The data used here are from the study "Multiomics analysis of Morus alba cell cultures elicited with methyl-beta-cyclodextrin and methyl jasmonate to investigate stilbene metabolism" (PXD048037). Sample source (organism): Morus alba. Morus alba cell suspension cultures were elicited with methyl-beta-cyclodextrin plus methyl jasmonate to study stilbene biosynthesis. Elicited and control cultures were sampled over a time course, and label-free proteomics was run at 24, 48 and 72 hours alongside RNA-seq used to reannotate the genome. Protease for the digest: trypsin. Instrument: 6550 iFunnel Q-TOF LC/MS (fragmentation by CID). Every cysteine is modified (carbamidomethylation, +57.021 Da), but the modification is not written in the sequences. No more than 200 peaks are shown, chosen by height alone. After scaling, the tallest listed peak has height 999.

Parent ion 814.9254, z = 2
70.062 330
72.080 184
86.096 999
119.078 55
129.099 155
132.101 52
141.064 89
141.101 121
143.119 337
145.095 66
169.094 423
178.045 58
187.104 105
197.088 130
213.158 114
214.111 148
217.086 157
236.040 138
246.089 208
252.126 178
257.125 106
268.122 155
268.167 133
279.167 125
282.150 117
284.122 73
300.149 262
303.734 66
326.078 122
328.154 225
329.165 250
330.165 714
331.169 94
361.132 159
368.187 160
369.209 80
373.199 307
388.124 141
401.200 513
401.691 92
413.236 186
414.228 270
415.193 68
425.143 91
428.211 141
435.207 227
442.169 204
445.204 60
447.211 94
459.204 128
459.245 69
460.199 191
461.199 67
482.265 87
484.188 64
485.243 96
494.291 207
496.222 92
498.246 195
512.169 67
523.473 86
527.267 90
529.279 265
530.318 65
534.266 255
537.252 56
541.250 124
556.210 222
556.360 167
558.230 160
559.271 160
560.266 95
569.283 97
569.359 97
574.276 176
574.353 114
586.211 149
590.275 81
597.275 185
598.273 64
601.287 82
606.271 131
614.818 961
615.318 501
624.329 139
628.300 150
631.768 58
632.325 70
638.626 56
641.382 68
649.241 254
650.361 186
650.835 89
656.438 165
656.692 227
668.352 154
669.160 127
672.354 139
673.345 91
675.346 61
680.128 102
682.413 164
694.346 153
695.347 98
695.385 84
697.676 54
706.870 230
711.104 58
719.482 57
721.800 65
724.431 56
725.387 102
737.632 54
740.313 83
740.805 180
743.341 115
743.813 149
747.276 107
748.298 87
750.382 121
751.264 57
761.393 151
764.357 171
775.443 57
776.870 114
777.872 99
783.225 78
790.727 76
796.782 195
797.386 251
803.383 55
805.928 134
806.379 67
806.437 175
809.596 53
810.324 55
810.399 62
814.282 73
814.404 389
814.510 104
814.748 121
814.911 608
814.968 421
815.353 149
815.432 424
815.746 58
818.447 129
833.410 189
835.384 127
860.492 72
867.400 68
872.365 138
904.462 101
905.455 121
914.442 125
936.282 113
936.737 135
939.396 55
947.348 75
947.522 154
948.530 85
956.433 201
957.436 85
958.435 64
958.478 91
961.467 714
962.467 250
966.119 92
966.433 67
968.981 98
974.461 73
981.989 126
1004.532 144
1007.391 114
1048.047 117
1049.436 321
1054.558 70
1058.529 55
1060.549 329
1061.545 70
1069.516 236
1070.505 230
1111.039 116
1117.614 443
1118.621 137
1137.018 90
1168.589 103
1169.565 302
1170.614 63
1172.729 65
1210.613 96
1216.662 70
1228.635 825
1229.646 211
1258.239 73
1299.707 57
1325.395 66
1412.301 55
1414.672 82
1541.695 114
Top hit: TDLAPAVGADLAVMER (0.99)
Mods: none
Formula: C69H117N19O24S
Calculated mass: 1627.8240 Da
Share of listed intensity explained: 29%
Cleavages seen: 10 of 15
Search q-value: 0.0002
Residues whose order the peaks leave open: T1-D2, D10-A12, M14-R16
Peaks accounted for: imm. L/I (86.096); y12^2 (614.818); y12 (1228.635); b3 (330.165); y9 (961.467); p^2 (814.911); b4 (401.200); y12^2 M+1 (615.318); imm. P (70.062); y10 (1060.549); y4 (534.266); y9 M+1 (962.467); y14^2 (706.870); y3 (435.207); y12 M+1 (1229.646); b5 (498.246); y7 (833.410); b7-H2O (650.361); imm. V (72.080); b7 (668.352); p-H2O^2 (805.928); b8 (725.387); y8 (904.462); b6 (569.283); y12-H2O (1210.613); b3 M+1 (331.169); y10 M+1 (1061.545)